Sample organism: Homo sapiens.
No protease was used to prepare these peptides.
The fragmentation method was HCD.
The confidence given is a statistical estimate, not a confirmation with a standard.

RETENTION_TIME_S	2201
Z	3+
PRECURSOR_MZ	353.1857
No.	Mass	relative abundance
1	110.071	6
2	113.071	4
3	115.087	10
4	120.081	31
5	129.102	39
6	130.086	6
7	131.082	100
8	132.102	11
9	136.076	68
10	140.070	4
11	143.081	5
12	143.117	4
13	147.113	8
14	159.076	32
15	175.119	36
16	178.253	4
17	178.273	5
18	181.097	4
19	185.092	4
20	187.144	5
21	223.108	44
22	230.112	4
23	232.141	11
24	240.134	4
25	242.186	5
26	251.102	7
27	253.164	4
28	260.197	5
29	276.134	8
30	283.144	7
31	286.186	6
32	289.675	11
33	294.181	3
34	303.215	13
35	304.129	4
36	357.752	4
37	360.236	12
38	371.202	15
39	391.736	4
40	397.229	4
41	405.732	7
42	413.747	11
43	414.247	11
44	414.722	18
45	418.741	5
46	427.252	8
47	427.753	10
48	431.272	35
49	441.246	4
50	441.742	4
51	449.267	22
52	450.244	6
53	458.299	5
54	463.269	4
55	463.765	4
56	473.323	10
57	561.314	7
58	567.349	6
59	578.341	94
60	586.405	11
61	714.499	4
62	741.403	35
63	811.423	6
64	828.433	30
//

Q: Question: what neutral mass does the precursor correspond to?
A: Applying (m/z − 1.00728) × 3 yields 1056.535 Da.

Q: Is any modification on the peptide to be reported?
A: No.

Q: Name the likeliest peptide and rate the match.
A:
#1 SAASYFQKR	near certain, 99%

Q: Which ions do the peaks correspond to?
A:
  131.082 a2
  578.341 y4
  136.076 imm. Y
  223.108 internal SY-CO
  175.119 y1
  741.403 y5
  431.272 y3
  159.076 b2
  120.081 imm. F
  828.433 y6
  414.722 y6++
  371.202 y5++
  303.215 y2
  414.247 y3-NH3
  289.675 y4++
  115.087 internal AA-CO
  276.134 internal FQ
  561.314 y4-NH3
  251.102 internal SY
  450.244 y7++
  811.423 y6-NH3
  286.186 y2-NH3
  143.081 internal AA
  230.112 b3

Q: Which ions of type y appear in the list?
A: y1, y2, y3, y4, y5, y6 and y7.